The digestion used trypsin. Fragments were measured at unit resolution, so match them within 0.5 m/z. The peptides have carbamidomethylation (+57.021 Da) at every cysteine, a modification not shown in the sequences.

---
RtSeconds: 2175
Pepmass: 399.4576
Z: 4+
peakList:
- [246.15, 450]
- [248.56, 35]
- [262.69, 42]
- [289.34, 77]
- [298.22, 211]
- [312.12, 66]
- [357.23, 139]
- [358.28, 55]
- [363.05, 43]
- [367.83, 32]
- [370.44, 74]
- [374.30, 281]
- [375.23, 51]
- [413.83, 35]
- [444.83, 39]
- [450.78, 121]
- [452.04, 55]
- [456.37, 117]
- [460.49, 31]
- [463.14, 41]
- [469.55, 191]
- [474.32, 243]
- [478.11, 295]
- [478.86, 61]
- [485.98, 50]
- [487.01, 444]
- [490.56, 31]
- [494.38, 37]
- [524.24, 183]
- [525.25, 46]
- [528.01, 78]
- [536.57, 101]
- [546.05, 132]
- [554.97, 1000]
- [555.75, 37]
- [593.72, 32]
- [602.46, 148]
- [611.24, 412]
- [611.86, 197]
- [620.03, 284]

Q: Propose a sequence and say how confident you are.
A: AHWEVERAELQAR (confidence 99%)

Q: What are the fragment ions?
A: 246.15 -> y2+ | 374.30 -> y3+ | 487.01 -> y8++ | 536.57 -> y9++ | 524.24 -> b4+ | 554.97 -> b9++ | 611.24 -> b10++ | 450.78 -> b11+++ | 357.23 -> y3-NH3+ | 602.46 -> b10-H2O++ | 375.23 -> y3+ M+1 | 525.25 -> b4+ M+1

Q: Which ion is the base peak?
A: m/z: 554.97 | Ion: b9++ | Description: the first 9 residues (AHWEVERAE), charge 2+

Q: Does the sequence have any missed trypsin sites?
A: The peptide has 1, after R7.

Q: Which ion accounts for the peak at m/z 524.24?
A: m/z 524.24: b4+, the first 4 residues (AHWE), charge 1+.